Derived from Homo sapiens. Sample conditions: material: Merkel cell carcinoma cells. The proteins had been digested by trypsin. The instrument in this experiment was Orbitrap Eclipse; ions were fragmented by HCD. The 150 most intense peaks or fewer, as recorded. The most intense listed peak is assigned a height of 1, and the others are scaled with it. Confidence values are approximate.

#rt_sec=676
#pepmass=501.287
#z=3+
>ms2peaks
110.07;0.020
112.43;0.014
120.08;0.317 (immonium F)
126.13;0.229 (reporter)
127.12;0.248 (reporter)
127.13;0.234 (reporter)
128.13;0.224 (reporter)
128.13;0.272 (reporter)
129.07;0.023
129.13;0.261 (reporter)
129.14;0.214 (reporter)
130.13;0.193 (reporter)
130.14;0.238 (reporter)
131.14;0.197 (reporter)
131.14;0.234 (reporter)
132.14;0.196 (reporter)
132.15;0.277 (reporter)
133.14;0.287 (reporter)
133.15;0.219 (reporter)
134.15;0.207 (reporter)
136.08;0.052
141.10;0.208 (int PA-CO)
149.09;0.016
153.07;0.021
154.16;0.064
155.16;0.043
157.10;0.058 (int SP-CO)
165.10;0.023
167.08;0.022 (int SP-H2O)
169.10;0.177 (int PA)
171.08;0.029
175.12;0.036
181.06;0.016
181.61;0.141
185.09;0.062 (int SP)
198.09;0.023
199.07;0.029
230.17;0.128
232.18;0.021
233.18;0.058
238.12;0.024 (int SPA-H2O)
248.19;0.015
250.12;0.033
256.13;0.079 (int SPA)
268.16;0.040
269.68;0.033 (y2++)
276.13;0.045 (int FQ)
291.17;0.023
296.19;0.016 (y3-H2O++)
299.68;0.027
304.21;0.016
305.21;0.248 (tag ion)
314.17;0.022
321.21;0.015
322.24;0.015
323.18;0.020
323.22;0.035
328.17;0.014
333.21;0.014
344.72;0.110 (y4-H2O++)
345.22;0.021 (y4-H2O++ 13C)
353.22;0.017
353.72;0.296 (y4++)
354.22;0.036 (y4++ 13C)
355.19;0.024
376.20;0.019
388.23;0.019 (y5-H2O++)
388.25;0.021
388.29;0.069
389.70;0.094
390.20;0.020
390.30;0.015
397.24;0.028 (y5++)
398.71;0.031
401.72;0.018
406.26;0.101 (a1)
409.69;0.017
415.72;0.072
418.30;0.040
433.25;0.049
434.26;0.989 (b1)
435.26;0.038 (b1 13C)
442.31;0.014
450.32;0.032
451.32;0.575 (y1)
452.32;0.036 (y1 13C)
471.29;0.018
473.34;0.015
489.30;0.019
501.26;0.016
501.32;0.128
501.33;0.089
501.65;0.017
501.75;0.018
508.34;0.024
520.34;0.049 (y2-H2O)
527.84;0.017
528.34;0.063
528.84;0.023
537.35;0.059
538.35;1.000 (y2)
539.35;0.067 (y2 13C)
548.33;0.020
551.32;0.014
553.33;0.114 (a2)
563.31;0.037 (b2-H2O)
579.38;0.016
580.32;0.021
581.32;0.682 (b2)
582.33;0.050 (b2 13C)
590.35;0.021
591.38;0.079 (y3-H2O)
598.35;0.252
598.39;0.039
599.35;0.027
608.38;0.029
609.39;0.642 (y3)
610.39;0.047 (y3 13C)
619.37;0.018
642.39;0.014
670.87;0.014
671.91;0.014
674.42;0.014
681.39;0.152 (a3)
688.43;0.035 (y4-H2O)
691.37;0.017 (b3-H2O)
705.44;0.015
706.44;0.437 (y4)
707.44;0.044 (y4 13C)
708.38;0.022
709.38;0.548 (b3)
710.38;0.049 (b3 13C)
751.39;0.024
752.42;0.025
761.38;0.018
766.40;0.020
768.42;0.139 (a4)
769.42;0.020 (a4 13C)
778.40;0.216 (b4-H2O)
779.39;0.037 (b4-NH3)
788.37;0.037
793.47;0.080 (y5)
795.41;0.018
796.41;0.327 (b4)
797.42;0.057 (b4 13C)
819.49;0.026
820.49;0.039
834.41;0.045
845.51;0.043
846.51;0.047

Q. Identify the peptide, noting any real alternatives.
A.
1. (+304.21)-EFQSPASK(+304.21): 0.99

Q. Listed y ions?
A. y1, y2, y3, y4 and y5.

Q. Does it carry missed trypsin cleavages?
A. None were missed.

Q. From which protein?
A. Speckle targeted PIP5K1A-regulated poly(A) polymerase (TUT1, Q9H6E5), residues 130 to 137.

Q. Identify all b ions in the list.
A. b1, b2, b3 and b4.